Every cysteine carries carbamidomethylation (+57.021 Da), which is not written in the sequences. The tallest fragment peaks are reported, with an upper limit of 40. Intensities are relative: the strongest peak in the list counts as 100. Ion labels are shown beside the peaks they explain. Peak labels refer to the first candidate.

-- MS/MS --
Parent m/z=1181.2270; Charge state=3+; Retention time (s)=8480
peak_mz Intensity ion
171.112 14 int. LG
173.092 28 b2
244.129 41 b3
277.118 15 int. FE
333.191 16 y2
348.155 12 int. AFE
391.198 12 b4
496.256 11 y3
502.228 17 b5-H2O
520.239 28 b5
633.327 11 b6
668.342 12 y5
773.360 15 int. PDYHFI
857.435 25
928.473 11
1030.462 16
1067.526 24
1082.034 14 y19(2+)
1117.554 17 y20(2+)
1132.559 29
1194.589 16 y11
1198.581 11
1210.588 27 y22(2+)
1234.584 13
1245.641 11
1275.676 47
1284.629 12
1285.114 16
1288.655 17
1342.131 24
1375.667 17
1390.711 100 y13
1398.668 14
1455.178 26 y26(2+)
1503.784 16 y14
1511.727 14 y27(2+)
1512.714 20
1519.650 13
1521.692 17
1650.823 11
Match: TAAFEICDTLGEAPDYHFIPVGNAGNITAYWK, probability 90%
Modifications: only the fixed ones | Molecular formula: C162H233N39O49S | Theoretical neutral mass: 3540.6660 Da | Explained intensity: 57% | Bonds covered: 14 of 31 | Neutral mass: 3540.659 Da

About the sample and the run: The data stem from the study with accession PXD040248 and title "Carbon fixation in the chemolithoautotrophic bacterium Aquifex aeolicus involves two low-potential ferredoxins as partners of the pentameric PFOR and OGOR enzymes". The sample originates from Aquifex aeolicus. Cells lysed, total soluble and membrane proteins solubilised in 5% SDS, trypsin digested on S-Trap micro columns; nano-LC C18 (EASY-spray) on Q Exactive Plus, top-10 data-dependent acquisition, Proteome Discoverer/Sequest search. Recorded for this sample: strain: VF5; material: cells; medium: SME mineral medium with thiosulfate under H2/CO2; time: late exponential phase; extract: total protein extract (5% SDS), S-Trap digestion. Proteolysis: trypsin. Fragmentation was carried out by HCD.